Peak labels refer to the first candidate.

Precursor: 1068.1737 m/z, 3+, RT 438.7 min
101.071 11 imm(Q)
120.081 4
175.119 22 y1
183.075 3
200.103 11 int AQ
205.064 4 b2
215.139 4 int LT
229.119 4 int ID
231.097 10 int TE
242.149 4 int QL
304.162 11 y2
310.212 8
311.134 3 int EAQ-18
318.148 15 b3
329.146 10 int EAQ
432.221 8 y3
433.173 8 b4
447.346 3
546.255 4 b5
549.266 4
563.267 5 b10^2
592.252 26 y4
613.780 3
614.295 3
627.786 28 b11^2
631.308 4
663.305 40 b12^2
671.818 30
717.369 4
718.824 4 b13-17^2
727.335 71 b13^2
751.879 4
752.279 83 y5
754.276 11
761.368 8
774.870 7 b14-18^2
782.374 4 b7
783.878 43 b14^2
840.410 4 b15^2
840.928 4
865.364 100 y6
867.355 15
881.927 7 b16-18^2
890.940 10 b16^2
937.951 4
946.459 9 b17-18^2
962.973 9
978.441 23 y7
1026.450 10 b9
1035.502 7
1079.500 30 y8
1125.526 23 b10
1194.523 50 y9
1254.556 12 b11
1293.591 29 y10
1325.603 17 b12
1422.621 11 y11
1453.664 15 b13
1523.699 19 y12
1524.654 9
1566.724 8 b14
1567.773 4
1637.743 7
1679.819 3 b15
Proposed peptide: M(ox)GIDLVHDEVEAQLLTEVDTILC(cam)C(cam)QER
Est. probability: 99%
Modified residues: oxidation on M1, carbamidomethylation on C23 and carbamidomethylation on C24
Chemical formula: C133H220N36O49S3
Precursor mass error: +0.0 ppm
Explained intensity: 85%
Bonds covered: 23 of 26
Protein: Tektin-3 (TEKT3, Q9BXF9)
Residues: 206-232
Organism: Homo sapiens
Neutral mass: 3201.499 Da

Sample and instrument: Organism of origin: Homo sapiens. Conditions of this sample: material: ejaculated spermatozoa. The protein sample was treated with trypsin for digestion. Tandem mass spectra were obtained by HCD.